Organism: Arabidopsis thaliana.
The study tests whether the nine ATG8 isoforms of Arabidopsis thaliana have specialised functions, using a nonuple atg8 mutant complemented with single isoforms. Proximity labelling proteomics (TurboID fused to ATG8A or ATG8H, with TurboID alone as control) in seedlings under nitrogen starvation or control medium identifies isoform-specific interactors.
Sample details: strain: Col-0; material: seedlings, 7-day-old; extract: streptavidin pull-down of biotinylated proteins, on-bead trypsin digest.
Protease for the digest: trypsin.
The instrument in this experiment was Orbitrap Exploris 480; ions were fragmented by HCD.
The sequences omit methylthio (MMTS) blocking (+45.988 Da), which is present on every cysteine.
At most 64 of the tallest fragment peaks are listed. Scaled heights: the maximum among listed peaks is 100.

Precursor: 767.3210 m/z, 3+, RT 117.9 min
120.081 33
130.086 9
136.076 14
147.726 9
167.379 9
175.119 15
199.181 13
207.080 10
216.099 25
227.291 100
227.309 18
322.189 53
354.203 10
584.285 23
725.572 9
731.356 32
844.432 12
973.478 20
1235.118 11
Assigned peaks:
175.119 y1
322.189 y2
584.285 y4
731.356 y5
844.432 y6
973.478 y7
216.099 b2
120.081 imm(F)
Putative IDs:
1) SQMTDSASSGDMEEIFFDFR [very likely]
Mods: none; Precursor mass error: +0.1 ppm; Share of listed intensity explained: 50%; Backbone bonds with an ion: 7 of 19; Neutral mass: 2298.941 Da